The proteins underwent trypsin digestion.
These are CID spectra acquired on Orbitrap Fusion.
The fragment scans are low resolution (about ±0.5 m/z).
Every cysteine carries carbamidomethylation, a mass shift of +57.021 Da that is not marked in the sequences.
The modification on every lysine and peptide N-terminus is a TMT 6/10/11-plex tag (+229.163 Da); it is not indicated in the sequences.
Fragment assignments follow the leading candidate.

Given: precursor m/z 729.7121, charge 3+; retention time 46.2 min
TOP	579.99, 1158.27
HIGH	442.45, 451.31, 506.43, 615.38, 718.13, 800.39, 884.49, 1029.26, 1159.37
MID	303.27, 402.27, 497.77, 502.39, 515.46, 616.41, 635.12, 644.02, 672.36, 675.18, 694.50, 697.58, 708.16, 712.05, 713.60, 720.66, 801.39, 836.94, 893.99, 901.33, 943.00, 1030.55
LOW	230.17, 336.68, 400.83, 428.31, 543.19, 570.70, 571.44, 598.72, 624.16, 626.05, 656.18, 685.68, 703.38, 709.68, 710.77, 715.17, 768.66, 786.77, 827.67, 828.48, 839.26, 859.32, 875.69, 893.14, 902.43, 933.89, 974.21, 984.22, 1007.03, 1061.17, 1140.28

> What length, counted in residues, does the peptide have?
Length: 18 residues.

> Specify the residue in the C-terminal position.
Arginine, R.

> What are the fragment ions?
579.99 [y10++], 1158.27 [y10], 1029.26 [b8], 1159.37 [y10 isotope], 615.38 [b4], 451.31 [b7++], 800.39 [b6], 884.49 [b7-NH3 or b15-H2O++], 943.00 [b16++], 515.46 [y4], 402.27 [y3], 644.02 [y11++], 502.39 [b3], 694.50 [y12++], 901.33 [b7], 303.27 [y2], 836.94 [b14++], 672.36 [b5], 801.39 [b6 isotope], 1007.03 [b17++], 902.43 [b7 isotope]

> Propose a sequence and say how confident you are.
NSALGQTQPSDQDTLVQR [secure]

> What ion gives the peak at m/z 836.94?
At m/z 836.94 the ion is b14++, which denotes the first 14 residues (NSALGQTQPSDQDT), charge 2+.

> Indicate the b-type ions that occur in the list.
b3, b4, b5, b6, b7, b8, b14, b16 and b17.

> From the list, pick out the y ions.
y2, y3, y4, y10, y11 and y12.